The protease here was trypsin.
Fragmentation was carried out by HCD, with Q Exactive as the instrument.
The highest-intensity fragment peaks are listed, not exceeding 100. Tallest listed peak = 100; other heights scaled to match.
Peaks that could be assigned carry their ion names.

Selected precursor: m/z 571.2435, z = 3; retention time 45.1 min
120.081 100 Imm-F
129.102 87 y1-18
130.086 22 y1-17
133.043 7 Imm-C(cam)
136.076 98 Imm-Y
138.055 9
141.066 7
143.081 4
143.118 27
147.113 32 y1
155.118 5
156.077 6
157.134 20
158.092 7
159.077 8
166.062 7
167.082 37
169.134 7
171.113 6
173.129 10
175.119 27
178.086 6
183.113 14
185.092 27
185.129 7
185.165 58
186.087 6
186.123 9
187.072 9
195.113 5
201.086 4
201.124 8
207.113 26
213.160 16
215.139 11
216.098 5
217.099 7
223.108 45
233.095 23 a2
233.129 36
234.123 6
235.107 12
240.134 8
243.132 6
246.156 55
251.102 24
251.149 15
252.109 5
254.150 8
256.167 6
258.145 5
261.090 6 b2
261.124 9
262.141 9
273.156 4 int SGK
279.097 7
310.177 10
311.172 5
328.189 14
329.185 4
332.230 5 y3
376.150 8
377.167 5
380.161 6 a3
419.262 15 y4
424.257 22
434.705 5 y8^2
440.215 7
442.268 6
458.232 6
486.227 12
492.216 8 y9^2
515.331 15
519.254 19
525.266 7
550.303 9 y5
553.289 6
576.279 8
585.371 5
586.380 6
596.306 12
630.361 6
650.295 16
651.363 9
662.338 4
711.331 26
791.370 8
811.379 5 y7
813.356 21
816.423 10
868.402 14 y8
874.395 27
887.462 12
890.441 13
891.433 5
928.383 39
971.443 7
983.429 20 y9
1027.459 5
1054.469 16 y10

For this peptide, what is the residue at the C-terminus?
That is lysine (K).

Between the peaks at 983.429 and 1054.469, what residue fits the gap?
The separation is 71.040, consistent with alanine (A) at residue mass 71.037.

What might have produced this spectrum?
EMFSYADGC[Carbamidomethyl]TMSGKK
P(correct): 99%
Likely also present: LVDYMGTDAR/2 at m/z 570.77, with y1 175.12, b2 213.16, y2 246.16, b3 328.19, y5 519.25, y6 650.30, y7 813.36, y8 928.38, y9 1027.46